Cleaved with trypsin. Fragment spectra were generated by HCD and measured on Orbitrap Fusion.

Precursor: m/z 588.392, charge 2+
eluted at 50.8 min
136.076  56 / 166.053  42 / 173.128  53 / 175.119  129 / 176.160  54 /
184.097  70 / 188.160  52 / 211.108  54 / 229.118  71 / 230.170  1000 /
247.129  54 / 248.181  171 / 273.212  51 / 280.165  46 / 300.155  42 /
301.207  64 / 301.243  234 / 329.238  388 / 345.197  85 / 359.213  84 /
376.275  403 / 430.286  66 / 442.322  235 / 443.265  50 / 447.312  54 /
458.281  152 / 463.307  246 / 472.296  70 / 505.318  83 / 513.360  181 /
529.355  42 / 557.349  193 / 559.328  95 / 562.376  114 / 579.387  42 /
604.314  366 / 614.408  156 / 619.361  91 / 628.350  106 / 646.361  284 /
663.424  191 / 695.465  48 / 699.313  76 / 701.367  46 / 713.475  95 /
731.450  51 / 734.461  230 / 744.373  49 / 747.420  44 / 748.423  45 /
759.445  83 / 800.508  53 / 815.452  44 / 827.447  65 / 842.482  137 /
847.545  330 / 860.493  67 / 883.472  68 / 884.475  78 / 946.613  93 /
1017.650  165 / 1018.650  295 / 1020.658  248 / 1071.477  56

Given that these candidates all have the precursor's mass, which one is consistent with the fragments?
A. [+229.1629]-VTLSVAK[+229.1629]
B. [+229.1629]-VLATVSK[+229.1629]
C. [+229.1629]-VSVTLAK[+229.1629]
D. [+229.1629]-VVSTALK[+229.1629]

Choose B, [+229.1629]-VLATVSK[+229.1629].

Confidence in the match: 0.99
Interpreted peaks:
230.170: whole tag
376.275: y1
329.238: b1
847.545: y6
463.307: y2
442.322: b2
301.243: a1
734.461: y5
663.424: y4
513.360: b3
614.408: b4
562.376: y3
713.475: b5
800.508: b6
695.465: b5-H2O
579.387: parent-H2O^2+